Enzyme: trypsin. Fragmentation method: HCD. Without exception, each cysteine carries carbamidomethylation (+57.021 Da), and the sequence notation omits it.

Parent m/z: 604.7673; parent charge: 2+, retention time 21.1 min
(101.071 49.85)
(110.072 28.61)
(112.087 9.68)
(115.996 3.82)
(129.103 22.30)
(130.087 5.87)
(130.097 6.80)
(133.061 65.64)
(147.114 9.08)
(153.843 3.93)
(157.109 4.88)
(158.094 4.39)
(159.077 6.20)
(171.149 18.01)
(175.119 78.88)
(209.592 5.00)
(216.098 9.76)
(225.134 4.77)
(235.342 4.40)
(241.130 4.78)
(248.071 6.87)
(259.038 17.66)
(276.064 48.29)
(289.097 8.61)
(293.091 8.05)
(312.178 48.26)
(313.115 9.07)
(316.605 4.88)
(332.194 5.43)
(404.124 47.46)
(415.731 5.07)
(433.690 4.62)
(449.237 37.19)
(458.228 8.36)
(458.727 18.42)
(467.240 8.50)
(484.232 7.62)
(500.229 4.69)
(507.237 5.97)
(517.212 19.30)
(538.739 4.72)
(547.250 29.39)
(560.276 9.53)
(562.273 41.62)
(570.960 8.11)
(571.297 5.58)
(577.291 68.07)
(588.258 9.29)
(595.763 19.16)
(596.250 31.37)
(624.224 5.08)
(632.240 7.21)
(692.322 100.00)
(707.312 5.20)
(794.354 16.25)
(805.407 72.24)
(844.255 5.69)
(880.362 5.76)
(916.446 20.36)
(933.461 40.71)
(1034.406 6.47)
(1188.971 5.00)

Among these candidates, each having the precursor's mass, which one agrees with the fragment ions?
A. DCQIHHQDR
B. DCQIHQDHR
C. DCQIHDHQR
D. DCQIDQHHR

(D)
b and y ions matched: 10 for A, 11 for B, 10 for C and 14 for D.

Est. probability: 0.99
Identified fragments:
101.071 immonium Q
110.072 immonium H
112.087 immonium R-NH3
157.109 y1-H2O
158.094 y1-NH3
175.119 y1
248.071 a2
276.064 b2
289.097 int. CQ
312.178 y2
404.124 b3
449.237 y3
458.228 y7-H2O²⁺
458.727 y7-NH3²⁺
467.240 y7²⁺
517.212 b4
538.739 y8-NH3²⁺
547.250 y8²⁺
577.291 y4
595.763 precursor-H2O²⁺
596.250 precursor-NH3²⁺
632.240 b5
692.322 y5
805.407 y6
916.446 y7-NH3
933.461 y7
1034.406 b8